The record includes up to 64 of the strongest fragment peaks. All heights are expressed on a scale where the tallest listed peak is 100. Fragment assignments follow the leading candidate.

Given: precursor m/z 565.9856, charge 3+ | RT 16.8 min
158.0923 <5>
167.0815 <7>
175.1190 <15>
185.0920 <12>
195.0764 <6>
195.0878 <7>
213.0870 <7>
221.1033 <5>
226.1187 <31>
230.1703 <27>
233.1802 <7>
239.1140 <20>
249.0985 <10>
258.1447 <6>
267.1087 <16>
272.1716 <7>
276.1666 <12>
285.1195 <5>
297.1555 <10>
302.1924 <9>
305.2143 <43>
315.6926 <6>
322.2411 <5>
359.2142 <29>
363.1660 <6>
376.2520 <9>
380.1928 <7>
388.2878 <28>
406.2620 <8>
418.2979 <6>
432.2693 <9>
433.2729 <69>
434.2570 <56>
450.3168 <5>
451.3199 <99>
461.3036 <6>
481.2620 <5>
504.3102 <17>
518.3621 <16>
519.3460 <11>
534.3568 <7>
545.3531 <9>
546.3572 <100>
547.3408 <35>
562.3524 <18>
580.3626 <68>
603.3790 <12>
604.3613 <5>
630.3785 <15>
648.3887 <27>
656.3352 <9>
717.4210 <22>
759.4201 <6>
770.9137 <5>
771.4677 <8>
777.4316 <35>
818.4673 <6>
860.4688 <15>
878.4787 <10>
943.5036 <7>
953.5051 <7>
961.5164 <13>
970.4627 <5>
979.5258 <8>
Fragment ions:
451.3199: y1
580.3626: y2
717.4210: y3
359.2142: y3^2+
818.4673: y4
434.2570: b1
547.3408: b2
648.3887: b3
777.4316: b4
878.4787: b5
979.5258: b6
562.3524: y2-H2O
630.3785: b3-H2O
759.4201: b4-H2O
860.4688: b5-H2O
961.5164: b6-H2O
406.2620: a1
519.3460: a2
221.1033: TH-H2O internal
239.1140: TH internal
249.0985: HE-H2O internal
267.1087: HE internal
305.2143: cleaved tag
Proposed sequence: [TMTpro]-ELTETTHEK[TMTpro]
Probability correct: 0.99
Mods: a TMTpro tag on the N-terminus and a TMTpro tag on K9 | Elemental formula: C61[13C]14H124N14[15N]4O25 | Bonds covered: 8 of 8 | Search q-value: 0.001 | Protein match: BICD cargo adaptor 1 (Bicd1, A0A8I5ZKI9) | Organism: Rattus norvegicus | Precursor neutral mass: 1694.935 Da | Order not fixed by the main ion series: none

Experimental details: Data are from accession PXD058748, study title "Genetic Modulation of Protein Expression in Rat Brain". The sample was sourced from Rattus norvegicus. Sample conditions: material: whole brain. Proteolysis was carried out with trypsin. MS/MS on Orbitrap Fusion, fragmentation by HCD.